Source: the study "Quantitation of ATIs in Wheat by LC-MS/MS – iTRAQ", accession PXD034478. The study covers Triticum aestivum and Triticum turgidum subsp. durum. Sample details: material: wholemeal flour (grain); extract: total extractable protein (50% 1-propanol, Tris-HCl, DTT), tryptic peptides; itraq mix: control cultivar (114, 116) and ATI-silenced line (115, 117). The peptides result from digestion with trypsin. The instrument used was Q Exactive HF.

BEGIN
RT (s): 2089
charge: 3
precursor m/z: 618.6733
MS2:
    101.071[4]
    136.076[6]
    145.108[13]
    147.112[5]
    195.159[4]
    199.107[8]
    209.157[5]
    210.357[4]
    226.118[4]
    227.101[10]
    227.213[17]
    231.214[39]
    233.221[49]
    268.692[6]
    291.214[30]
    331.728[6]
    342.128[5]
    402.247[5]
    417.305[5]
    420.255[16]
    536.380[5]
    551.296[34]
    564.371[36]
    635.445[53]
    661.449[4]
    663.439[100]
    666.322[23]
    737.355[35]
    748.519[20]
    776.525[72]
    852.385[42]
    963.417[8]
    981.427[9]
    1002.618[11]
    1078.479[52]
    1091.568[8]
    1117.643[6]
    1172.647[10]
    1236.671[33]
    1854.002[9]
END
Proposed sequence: (+144.10)-K(+144.10)FVLPEN(+0.98)ADMEK(+144.10)
Confidence: 99%
Molecular formula: C75[13C]9H136N17[15N]3O24S
Theoretical neutral mass: 1852.9970 Da
Bond coverage: 11 of 11
Precursor neutral mass: 1852.998 Da
Order not fixed by the main ion series: none
Assigned peaks: 145.108 intact tag | 199.107 internal PE-CO | 209.157 b1++ | 227.101 internal PE | 291.214 y1 | 342.128 internal PEN(+0.98) | 402.247 y2-H2O | 417.305 b1 | 420.255 y2 | 536.380 a2 | 551.296 y3 | 564.371 b2 | 635.445 a3 | 663.439 b3 | 666.322 y4 | 737.355 y5 | 776.525 b4 | 852.385 y6 | 963.417 y7-H2O | 981.427 y7 | 1002.618 b6 | 1078.479 y8 | 1117.643 b7 | 1854.002 precursor